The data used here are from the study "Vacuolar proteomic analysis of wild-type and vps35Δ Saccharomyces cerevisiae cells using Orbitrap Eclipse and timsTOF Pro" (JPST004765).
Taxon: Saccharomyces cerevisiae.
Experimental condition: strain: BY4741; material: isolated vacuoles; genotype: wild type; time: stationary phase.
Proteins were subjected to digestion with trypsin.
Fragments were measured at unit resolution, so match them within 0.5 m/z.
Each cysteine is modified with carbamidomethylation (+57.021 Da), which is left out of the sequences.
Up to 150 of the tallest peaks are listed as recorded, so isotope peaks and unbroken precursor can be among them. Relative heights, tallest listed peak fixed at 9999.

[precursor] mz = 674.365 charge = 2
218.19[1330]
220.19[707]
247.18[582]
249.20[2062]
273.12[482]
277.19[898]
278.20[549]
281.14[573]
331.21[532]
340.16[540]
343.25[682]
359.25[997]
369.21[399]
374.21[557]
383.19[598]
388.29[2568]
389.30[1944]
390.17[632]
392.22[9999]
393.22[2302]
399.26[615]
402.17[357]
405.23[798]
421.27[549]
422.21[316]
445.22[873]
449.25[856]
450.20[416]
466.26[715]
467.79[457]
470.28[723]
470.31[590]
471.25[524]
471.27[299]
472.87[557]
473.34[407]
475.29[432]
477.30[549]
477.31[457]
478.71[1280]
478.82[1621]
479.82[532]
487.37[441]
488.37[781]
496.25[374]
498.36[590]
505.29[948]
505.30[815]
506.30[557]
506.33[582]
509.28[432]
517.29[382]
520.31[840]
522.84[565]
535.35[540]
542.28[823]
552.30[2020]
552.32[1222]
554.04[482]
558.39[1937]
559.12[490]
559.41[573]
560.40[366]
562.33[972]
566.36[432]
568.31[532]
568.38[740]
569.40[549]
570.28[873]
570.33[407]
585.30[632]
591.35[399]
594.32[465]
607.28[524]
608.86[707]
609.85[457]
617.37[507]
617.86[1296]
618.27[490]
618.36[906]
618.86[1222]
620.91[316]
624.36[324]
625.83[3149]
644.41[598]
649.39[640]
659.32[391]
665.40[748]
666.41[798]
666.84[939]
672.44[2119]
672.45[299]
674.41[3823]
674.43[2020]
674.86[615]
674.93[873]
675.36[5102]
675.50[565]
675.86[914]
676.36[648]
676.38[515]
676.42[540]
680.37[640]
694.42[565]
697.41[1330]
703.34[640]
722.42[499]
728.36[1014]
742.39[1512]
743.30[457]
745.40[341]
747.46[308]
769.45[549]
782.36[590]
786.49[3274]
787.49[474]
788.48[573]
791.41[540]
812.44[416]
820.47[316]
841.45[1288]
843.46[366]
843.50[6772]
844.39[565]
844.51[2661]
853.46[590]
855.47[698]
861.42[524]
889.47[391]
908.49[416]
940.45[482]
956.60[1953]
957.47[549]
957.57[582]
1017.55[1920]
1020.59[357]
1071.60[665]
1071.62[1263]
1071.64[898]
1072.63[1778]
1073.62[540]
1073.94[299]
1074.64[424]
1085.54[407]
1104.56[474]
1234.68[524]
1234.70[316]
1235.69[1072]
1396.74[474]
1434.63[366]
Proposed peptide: IYDLGNNAVGLAK, secure, 99%
Chemical formula: C60H98N16O19
Theoretical neutral mass: 1346.7194 Da
Bonds covered: 10 of 12
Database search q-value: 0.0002
Source protein: Saccharopepsin (PEP4, P07267)
Residues: 391-403
Observed mass: 1346.715 Da
Order taken from the database: A12-K13
Fragment annotation: y2 (218.19); y3 (331.21); y4 (388.29); y6 (558.39); y8 (786.49); y9 (843.50); y10 (956.60); y10++ (478.82); y11 (1071.62); y12 (1234.68); y12++ (617.86); b2 (277.19); b3 (392.22); b4 (505.29); b5 (562.33); b8 (861.42); b10 (1017.55); y8-NH3 (769.45); b3-H2O (374.21); b6-NH3 (659.32); a2 (249.20); a4 (477.30); b3 13C (393.22); y8 13C (787.49); y10 13C (957.47)